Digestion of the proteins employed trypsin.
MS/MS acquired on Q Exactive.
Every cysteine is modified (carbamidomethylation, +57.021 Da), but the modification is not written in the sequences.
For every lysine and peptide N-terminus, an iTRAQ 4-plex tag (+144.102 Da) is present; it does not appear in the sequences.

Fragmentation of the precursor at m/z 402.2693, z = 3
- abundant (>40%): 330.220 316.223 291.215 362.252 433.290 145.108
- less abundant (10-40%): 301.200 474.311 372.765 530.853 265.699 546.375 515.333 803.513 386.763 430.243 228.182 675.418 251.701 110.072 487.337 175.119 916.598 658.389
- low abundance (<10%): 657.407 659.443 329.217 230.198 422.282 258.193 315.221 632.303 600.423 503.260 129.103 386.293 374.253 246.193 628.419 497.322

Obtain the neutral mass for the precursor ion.
Neutral mass = 3 × (m/z − 1.00728) = 1203.786 Da.

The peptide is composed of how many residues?
Number of residues: 7.

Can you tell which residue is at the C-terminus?
K = lysine.

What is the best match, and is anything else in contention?
IKEIAAK, probability 98%

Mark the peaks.
330.220 = b3^2, 291.215 = y1, 362.252 = y2, 433.290 = y3, 145.108 = whole tag, 474.311 = y6^2, 265.699 = b2^2, 546.375 = y4, 515.333 = int KEI, 386.763 = b4^2, 675.418 = y5, 658.389 = y5-NH3, 657.407 = y5-H2O, 230.198 = a1, 422.282 = b5^2, 258.193 = b1, 497.322 = int KEI-H2O

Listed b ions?
b1, b2, b3, b4 and b5.

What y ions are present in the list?
y1, y2, y3, y4, y5 and y6.